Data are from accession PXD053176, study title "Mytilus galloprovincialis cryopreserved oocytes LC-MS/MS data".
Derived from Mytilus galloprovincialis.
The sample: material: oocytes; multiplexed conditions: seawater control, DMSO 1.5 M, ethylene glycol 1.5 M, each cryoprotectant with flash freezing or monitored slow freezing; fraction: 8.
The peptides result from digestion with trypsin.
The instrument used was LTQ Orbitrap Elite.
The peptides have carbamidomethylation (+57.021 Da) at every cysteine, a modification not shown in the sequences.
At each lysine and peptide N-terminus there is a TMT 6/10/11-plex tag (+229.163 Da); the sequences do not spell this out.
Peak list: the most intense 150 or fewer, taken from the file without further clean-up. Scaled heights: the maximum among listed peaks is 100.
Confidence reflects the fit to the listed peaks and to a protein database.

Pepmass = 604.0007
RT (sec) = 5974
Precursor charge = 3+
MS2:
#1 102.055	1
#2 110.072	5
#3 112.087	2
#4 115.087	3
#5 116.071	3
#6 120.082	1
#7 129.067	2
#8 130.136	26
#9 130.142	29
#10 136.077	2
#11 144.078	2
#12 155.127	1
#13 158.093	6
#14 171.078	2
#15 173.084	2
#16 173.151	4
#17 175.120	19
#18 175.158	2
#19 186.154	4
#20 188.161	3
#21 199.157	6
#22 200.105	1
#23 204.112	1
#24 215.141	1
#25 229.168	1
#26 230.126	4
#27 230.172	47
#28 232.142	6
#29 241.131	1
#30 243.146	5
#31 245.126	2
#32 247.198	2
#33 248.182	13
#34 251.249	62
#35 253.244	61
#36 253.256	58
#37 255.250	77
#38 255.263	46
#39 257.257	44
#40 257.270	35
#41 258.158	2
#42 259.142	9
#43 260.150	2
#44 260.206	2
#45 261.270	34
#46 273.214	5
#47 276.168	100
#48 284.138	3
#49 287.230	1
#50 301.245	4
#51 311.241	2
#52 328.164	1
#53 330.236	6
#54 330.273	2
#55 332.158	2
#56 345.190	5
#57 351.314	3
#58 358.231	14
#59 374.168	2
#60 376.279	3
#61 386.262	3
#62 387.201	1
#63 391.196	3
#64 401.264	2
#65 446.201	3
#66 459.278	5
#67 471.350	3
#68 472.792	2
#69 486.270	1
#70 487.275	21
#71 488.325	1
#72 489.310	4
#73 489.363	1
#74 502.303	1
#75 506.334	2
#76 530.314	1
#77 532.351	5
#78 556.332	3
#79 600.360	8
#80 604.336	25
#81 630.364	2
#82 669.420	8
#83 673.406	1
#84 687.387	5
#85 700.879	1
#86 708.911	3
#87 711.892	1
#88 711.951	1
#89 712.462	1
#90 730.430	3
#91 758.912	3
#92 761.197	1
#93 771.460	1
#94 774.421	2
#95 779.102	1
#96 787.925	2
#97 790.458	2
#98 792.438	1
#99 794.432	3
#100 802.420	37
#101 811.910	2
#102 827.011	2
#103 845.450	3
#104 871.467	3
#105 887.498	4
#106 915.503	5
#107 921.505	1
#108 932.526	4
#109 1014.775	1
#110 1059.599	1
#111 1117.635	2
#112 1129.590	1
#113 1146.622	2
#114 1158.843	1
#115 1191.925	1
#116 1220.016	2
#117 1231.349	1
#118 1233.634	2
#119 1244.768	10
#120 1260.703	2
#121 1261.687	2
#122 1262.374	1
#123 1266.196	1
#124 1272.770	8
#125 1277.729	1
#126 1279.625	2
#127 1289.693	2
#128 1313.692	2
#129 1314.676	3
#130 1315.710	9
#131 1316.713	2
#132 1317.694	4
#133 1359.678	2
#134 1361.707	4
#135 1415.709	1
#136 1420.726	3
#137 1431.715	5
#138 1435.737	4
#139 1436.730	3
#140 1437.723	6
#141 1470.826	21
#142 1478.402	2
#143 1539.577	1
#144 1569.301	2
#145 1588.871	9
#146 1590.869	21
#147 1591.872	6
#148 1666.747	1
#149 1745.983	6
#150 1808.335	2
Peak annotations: immonium E (102.06) | immonium R-NH3 (112.09) | reporter (130.14) | reporter (130.14) | y1-NH3 (158.09) | y1 (175.12) | tag ion (230.17) | y2-H2O (258.16) | y2-NH3 (259.14) | y2 (276.17) | a1 (330.24) | b1 (358.23) | y3-NH3 (374.17) | y3 (391.20) | a2 (459.28) | b2 (487.28) | b3 (600.36) | b4 (687.39) | b9-H2O 2+ (758.91) | a5 (774.42) | b5 (802.42) | b6 (915.50) | y7-CH4SO (1059.60) | a7 (1244.77) | b7 (1272.77) | y10-NH3 (1435.74) | y10-NH3 13C (1436.73) | b9-CH4SO (1470.83)
Best match: QELSDLKM(+15.99)DTR [99%]
Precursor error: +5.2 ppm; Matched intensity: 35%; Bond coverage: 10 of 10; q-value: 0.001; Order not shown by the fragments: none